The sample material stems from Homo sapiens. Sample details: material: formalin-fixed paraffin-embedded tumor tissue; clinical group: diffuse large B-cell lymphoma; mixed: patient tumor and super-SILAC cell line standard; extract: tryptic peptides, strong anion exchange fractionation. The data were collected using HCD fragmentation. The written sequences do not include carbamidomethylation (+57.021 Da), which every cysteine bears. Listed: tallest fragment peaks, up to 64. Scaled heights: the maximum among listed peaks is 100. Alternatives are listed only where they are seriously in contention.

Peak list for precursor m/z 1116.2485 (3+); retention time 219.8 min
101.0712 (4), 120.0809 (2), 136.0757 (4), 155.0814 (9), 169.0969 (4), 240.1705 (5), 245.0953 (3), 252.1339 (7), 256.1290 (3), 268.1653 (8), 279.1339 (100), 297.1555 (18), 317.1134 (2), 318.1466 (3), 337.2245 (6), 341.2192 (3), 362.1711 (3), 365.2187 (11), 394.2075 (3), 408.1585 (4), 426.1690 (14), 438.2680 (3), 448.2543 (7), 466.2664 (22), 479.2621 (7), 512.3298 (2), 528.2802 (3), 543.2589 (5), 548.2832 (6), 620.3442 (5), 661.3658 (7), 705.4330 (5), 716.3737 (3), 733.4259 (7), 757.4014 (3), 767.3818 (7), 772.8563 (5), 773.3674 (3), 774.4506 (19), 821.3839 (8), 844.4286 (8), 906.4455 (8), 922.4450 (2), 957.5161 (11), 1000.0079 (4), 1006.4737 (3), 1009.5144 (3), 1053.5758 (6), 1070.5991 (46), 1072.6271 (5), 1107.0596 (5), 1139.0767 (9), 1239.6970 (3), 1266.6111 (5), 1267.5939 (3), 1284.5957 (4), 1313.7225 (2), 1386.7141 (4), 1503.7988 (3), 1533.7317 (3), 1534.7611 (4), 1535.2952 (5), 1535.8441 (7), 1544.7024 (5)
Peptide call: PAQPPGPAQILPPGLTPGLPYPHQTPQGLM(+15.99)PY (very likely)
Matched intensity: 72%
Backbone bonds with an ion: 15 of 31
Protein: Serrate RNA effector molecule homolog (SRRT, Q9BXP5)
Organism: Homo sapiens
Neutral mass: 3345.724 Da
Order not shown by the fragments: P1-A2, P5-G6, P7-A8, P12-T16, P17-L19, P20-Y21, P22-Q24, P26-L29, P31-Y32
Annotation:
101.0712 4 imm(Q)
120.0809 2 none
136.0757 4 imm(Y)
155.0814 9 PG internal
169.0969 4 b2
240.1705 5 none
245.0953 3 M(+15.99)P internal
252.1339 7 PPG internal
256.1290 3 TPG internal
268.1653 8 PGL internal
279.1339 100 y2
297.1555 18 b3
317.1134 2 none
318.1466 3 GLM(+15.99) internal
337.2245 6 none
341.2192 3 none
362.1711 3 y3-CH4SO
365.2187 11 LPPG internal
394.2075 3 b4
408.1585 4 y3-H2O
426.1690 14 y3
438.2680 3 none
448.2543 7 none
466.2664 22 PPGLT internal
479.2621 7 none
512.3298 2 none
528.2802 3 PGLPY internal
543.2589 5 PQGLM(+15.99) internal
548.2832 6 b6
620.3442 5 none
661.3658 7 none
705.4330 5 none
716.3737 3 b8
733.4259 7 none
757.4014 3 none
767.3818 7 none
772.8563 5 y13++
773.3674 3 none
774.4506 19 none
821.3839 8 y7
844.4286 8 b9
906.4455 8 y16++
922.4450 2 y8
957.5161 11 b10
1000.0079 4 none
1006.4737 3 none
1009.5144 3 none
1053.5758 6 b11-NH3
1070.5991 46 b11
1072.6271 5 none
1107.0596 5 none
1139.0767 9 y21++
1239.6970 3 none
1266.6111 5 none
1267.5939 3 y11-NH3
1284.5957 4 y11
1313.7225 2 none
1386.7141 4 none
1503.7988 3 none
1533.7317 3 none
1534.7611 4 none
1535.2952 5 none
1535.8441 7 b16
1544.7024 5 y13